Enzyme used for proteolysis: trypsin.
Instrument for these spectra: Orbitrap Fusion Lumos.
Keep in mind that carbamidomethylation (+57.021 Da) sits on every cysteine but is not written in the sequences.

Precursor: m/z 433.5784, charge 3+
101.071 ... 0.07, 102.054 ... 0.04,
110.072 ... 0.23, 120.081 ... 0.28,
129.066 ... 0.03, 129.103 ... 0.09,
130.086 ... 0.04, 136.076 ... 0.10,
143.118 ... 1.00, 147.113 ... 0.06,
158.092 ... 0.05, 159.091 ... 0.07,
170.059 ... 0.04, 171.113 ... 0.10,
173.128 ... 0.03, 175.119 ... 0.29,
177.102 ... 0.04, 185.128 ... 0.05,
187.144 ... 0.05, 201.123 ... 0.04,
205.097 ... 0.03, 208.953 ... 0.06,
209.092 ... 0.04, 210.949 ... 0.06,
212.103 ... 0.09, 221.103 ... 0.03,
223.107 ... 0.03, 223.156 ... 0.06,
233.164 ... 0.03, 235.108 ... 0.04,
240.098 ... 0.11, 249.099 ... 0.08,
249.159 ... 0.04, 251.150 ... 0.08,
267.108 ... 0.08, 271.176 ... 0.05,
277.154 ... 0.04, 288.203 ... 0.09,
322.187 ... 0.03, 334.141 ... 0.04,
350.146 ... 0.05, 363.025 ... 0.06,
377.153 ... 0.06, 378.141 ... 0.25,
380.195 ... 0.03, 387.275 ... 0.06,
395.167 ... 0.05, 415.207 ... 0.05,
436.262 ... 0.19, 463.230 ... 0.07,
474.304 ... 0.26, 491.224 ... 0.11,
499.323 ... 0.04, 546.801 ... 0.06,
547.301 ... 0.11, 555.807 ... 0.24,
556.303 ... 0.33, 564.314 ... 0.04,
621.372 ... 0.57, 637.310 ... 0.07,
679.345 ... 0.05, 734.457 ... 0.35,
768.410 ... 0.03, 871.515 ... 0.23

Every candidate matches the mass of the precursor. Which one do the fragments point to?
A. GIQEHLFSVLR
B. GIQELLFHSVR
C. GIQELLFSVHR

Candidate A, GIQEHLFSVLR. The b and y ions that match come to 9 for A, 4 for B and 4 for C.

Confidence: near certain
Matched peaks: 101.071 imm(Q), 102.054 imm(E), 110.072 imm(H), 120.081 imm(F), 143.118 a2, 158.092 y1-NH3, 171.113 b2, 175.119 y1, 223.156 HL-CO internal, 235.108 FS internal, 249.099 EH-H2O internal, 251.150 HL internal, 267.108 EH internal, 271.176 a3, 288.203 y2, 380.195 EHL internal, 387.275 y3, 395.167 QEH internal, 436.262 y7++, 474.304 y4, 555.807 y9-H2O++, 556.303 y9-NH3++, 621.372 y5, 734.457 y6, 871.515 y7